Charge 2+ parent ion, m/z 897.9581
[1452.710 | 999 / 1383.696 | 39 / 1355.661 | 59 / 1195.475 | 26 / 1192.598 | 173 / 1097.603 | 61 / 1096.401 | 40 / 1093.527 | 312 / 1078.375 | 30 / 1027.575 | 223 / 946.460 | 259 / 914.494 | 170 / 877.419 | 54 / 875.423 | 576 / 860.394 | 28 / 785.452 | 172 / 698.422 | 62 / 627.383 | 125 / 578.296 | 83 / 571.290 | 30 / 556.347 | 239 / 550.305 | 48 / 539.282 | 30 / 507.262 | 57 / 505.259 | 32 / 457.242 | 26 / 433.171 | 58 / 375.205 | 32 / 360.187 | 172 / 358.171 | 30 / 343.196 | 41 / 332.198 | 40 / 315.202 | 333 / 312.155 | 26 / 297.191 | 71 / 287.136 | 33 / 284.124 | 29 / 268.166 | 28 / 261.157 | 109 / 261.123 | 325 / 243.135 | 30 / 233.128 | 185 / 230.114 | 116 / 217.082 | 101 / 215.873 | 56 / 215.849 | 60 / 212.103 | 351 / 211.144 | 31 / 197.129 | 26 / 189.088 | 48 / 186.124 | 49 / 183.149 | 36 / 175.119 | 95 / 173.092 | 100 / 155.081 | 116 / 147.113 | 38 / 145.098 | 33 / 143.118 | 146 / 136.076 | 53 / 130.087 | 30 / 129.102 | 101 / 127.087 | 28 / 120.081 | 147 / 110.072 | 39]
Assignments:
y12 1452.710
y7 875.423
b3-H2O 212.103
a4 315.202
internal PY 261.123
y9 1093.527
y8 946.460
internal PY-CO 233.128
y10 1192.598
immonium F 120.081
b3 230.114
b2-H2O 155.081
b2 173.092
y1 175.119
internal PYVFA 578.296
y11 1355.661
internal PYVF 507.262
immonium Y 136.076
b4 343.196
internal IP-CO 183.149
a2 145.098
y4 505.259
internal IP 211.144
internal GIP 268.166
ID: ATGIPYVFAPC(cam)IAVC(cam)R
Probability correct: 99%
Precursor mass error: +3.3 ppm
Intensity explained: 62%
Bonds covered: 10 of 15
Source protein: Beta-glucosidase (LOC100822901, I1GNA2)
Position in protein: 159-174
Organism: Brachypodium distachyon
Order taken from the database: A1-T2, P10-I12, A13-C15

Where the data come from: The sample derives from Brachypodium distachyon. The study looks for proteins that interact with the Brachypodium distachyon Regulator of Stress and Flowering protein (BdRFS) in healthy leaf tissue. An N-terminally His-SUMO-tagged BdRFS, truncated by its first 45 residues to make it soluble, was used as bait for co-immunoprecipitation, and the eluted proteins were identified by LC-MS/MS. Conditions of this sample: material: leaf; health: healthy; extract: co-immunoprecipitation eluate, in-gel trypsin digest. Enzyme: trypsin. What were the spectra measured on? Q Exactive HF. Fragment m/z values are singly charged equivalents where a charge could be assigned, and as recorded otherwise.